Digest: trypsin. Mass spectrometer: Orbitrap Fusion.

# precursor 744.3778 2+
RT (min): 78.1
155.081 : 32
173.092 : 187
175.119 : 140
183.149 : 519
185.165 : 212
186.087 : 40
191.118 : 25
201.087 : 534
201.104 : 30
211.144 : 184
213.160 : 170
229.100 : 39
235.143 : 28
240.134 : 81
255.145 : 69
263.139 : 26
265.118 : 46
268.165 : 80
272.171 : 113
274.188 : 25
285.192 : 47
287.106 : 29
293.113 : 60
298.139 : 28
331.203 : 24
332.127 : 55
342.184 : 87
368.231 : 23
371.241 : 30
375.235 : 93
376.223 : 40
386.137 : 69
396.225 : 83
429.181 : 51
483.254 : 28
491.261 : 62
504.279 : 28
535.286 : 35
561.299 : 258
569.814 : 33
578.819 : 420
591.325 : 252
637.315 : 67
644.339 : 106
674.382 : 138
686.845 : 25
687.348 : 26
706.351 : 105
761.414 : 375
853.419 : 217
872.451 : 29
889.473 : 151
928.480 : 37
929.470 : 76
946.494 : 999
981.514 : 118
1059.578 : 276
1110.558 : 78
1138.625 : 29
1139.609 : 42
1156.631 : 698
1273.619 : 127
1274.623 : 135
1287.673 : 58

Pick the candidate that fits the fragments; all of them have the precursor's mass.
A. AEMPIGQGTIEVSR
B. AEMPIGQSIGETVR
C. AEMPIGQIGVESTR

Option B, AEMPIGQSIGETVR.

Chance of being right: 0.99
What each peak is: 175.119 -> y1 | 274.188 -> y2 | 375.235 -> y3 | 504.279 -> y4 | 561.299 -> y5 | 674.382 -> y6 | 761.414 -> y7 | 889.473 -> y8 | 946.494 -> y9 | 1059.578 -> y10 | 1156.631 -> y11 | 578.819 -> y11²⁺ | 1287.673 -> y12 | 644.339 -> y12²⁺ | 201.087 -> b2 | 332.127 -> b3 | 429.181 -> b4 | 872.451 -> y8-NH3 | 928.480 -> y9-H2O | 929.470 -> y9-NH3 | 1138.625 -> y11-H2O | 1139.609 -> y11-NH3 | 569.814 -> y11-H2O²⁺ | 173.092 -> a2 | 183.149 -> PI-CO internal | 186.087 -> GQ internal | 201.104 -> MP-CO internal | 211.144 -> PI internal | 229.100 -> MP internal | 268.165 -> PIG internal | 342.184 -> MPI internal | 396.225 -> PIGQ internal | 483.254 -> PIGQS internal
Probably mixed in: IVYEKFDGYVPR (2+, m/z 743.39): 213.160 -> b2 | 272.171 -> y2 | 371.241 -> y3 | 376.223 -> b3 | 591.325 -> y5 | 706.351 -> y6 | 853.419 -> y7 | 981.514 -> y8 | 1110.558 -> y9 | 1273.619 -> y10